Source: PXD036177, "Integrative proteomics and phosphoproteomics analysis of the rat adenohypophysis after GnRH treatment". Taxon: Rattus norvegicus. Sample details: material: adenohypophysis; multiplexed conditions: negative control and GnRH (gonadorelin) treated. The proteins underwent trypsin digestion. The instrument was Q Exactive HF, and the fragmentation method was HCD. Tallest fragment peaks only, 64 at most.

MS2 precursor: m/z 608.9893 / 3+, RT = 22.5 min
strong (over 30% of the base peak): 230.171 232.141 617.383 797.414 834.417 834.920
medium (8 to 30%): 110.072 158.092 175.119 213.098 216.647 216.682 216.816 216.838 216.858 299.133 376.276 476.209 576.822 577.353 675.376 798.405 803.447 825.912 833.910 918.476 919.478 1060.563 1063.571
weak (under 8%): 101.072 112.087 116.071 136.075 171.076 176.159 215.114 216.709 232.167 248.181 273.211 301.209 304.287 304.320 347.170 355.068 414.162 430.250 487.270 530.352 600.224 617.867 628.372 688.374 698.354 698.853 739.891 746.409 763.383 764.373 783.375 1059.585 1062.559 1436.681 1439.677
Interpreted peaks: 112.087 (Imm-R-NH3), 136.075 (Imm-Y), 158.092 (y1-NH3), 175.119 (y1), 215.114 (y2-NH3), 230.171 (whole tag), 232.141 (y2), 273.211 (a1), 301.209 (b1), 347.170 (y3), 430.250 (b2), 476.209 (y4), 487.270 (b3), 617.867 (b7++), 675.376 (b8++), 698.354 (y10++), 698.853 (y10++ isotope), 739.891 (b9++), 764.373 (b5), 797.414 (b10++), 825.912 (b11++)
Peptide call: [+229.1629]-AEGYNLK[+229.1629]DEDGR (99%)
Monoisotopic mass: 1823.9419 Da | Error: +2.3 ppm | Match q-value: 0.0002 | Neutral mass: 1823.946 Da